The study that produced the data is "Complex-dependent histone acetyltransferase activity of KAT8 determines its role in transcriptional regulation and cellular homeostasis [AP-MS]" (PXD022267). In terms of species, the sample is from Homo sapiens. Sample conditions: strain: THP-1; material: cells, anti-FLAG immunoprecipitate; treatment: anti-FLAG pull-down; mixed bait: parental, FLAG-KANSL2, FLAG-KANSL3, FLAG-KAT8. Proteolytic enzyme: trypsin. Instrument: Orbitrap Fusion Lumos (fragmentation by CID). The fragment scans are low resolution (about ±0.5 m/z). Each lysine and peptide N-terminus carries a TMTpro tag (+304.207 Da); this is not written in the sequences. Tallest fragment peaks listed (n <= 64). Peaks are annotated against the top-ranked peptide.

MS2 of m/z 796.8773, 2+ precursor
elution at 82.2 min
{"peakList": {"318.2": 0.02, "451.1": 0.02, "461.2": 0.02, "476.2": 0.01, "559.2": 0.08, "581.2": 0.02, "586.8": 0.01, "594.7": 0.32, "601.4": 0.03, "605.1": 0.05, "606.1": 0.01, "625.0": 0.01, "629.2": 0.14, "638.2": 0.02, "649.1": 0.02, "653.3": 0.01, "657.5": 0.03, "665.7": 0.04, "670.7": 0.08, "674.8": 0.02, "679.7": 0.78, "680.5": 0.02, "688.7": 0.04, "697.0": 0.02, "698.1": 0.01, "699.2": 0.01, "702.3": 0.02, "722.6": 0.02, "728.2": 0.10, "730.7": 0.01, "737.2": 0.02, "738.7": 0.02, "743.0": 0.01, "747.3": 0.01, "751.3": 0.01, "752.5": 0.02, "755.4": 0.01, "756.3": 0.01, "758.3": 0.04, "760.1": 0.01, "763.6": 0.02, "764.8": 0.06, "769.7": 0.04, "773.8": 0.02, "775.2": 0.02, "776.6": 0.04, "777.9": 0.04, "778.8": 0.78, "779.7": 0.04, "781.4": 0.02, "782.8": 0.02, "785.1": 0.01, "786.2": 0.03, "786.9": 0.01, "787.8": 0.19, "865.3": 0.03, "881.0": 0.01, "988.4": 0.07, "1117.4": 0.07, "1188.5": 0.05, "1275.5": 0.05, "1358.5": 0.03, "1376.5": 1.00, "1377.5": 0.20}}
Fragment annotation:
y6+	605.1
y8+ +PY	865.3
b3+ +EM[+15.9949]F	728.2
b5+ +PY	988.4
b6+ +E	1117.4
b7+ +A	1188.5
b8+ +S	1275.5
b9+ +T	1376.5
b9-H2O+	1358.5
parent-H2O++	787.8
y6+ 13C	606.1
b9+ 13C	1377.5
Possible sequences:
1. EM[+15.9949]FPYEASTPT - 0.99
Modifications: oxidation on M2; Molecular formula: C65[13C]7H106N12[15N]2O24S; Error: -0.0 ppm; Backbone bonds with an ion: 6 of 10; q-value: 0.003; Cleavage: one end was not made by the enzyme